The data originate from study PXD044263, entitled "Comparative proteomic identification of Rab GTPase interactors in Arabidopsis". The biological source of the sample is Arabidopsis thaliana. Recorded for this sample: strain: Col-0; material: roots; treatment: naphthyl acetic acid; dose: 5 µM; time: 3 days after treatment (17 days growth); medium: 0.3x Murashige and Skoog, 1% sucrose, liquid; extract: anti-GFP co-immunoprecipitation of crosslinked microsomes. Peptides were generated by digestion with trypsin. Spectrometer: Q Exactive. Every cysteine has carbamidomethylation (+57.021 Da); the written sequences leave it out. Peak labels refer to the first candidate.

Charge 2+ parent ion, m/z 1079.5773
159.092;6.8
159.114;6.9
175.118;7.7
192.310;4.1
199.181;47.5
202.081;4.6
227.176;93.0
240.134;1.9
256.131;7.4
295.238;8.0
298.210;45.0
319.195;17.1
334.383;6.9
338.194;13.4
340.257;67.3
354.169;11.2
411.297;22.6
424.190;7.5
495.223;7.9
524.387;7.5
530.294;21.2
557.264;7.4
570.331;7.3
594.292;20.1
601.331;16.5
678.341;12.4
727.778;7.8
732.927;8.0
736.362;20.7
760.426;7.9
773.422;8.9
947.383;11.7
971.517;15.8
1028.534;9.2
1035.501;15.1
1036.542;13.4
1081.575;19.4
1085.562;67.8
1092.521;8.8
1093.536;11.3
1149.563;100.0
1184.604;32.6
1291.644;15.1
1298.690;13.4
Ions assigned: 1149.563 y(13) | 227.176 b(2) | 340.257 b(3) | 199.181 a(2) | 298.210 int LLA | 411.297 int LLLA | 530.294 y(6)-CH4SO | 736.362 y(8) | 594.292 y(6) | 319.195 y(3) | 601.331 y(7)-CH4SO | 1035.501 y(11) | 1028.534 y(12)-CH4SO | 1092.521 y(12) | 524.387 b(5) | 202.081 int SN
Best hit: LLLLASNANVGGPTTAAGM[+15.9949]ATAK, strong
Monoisotopic mass: 2157.1464 Da
Matched intensity: 60%
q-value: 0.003
Precursor neutral mass: 2157.140 Da
Order taken from the database: L4-A5, S6-V10, P13-T15, G18-A20, T21-K23